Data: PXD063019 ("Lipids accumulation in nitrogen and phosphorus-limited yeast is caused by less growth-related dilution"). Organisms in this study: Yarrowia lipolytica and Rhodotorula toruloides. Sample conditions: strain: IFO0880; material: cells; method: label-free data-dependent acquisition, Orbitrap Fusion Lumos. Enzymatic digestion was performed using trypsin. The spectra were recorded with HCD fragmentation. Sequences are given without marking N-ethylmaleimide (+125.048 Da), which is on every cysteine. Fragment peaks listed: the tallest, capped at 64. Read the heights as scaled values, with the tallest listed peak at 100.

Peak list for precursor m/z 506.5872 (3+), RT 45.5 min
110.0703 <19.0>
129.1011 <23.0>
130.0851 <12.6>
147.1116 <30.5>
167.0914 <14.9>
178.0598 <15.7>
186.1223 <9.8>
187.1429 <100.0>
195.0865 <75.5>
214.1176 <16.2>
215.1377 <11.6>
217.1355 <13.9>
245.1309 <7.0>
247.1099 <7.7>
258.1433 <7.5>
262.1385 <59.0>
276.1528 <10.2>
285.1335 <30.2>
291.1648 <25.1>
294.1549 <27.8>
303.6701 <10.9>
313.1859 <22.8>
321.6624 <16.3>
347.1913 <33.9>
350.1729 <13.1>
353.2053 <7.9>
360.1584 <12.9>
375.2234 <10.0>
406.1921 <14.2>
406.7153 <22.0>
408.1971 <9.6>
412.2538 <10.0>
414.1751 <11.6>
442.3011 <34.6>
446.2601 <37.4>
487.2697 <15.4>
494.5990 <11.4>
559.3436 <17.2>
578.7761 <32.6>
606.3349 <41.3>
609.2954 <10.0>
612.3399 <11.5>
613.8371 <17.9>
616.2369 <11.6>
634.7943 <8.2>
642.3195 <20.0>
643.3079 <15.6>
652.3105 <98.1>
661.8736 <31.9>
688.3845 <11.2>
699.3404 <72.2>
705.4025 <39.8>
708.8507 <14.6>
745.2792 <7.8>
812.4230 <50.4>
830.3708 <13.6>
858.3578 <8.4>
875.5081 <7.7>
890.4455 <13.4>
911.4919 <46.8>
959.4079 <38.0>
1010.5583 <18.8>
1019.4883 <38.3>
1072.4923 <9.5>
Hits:
- TIFHESDELVAEK: 0.99
Chemical formula: C67H104N16O24
Monoisotopic mass: 1516.7409 Da
Precursor error: -0.8 ppm
Matched intensity: 40%
Cleavages seen: 11 of 12
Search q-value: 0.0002
Peak assignments:
110.0703 <19.0> = H immonium
129.1011 <23.0> = y1-H2O
130.0851 <12.6> = y1-NH3
147.1116 <30.5> = y1
167.0914 <14.9> = ?
178.0598 <15.7> = ?
186.1223 <9.8> = ?
187.1429 <100.0> = a2
195.0865 <75.5> = ?
214.1176 <16.2> = ?
215.1377 <11.6> = b2
217.1355 <13.9> = ?
245.1309 <7.0> = ?
247.1099 <7.7> = ?
258.1433 <7.5> = y2-H2O
262.1385 <59.0> = ?
276.1528 <10.2> = y2
285.1335 <30.2> = ?
291.1648 <25.1> = ?
294.1549 <27.8> = ?
303.6701 <10.9> = ?
313.1859 <22.8> = ?
321.6624 <16.3> = ?
347.1913 <33.9> = y3
350.1729 <13.1> = ?
353.2053 <7.9> = ?
360.1584 <12.9> = ?
375.2234 <10.0> = ?
406.1921 <14.2> = ?
406.7153 <22.0> = ?
408.1971 <9.6> = ?
412.2538 <10.0> = ?
414.1751 <11.6> = internal FHE
442.3011 <34.6> = ?
446.2601 <37.4> = y4
487.2697 <15.4> = ?
494.5990 <11.4> = ?
559.3436 <17.2> = y5
578.7761 <32.6> = y10++
606.3349 <41.3> = ?
609.2954 <10.0> = ?
612.3399 <11.5> = ?
613.8371 <17.9> = ?
616.2369 <11.6> = ?
634.7943 <8.2> = ?
642.3195 <20.0> = ?
643.3079 <15.6> = y11-H2O++
652.3105 <98.1> = y11++
661.8736 <31.9> = ?
688.3845 <11.2> = y6
699.3404 <72.2> = ?
705.4025 <39.8> = ?
708.8507 <14.6> = y12++
745.2792 <7.8> = ?
812.4230 <50.4> = ?
830.3708 <13.6> = b7
858.3578 <8.4> = ?
875.5081 <7.7> = ?
890.4455 <13.4> = y8
911.4919 <46.8> = ?
959.4079 <38.0> = b8
1010.5583 <18.8> = ?
1019.4883 <38.3> = y9
1072.4923 <9.5> = b9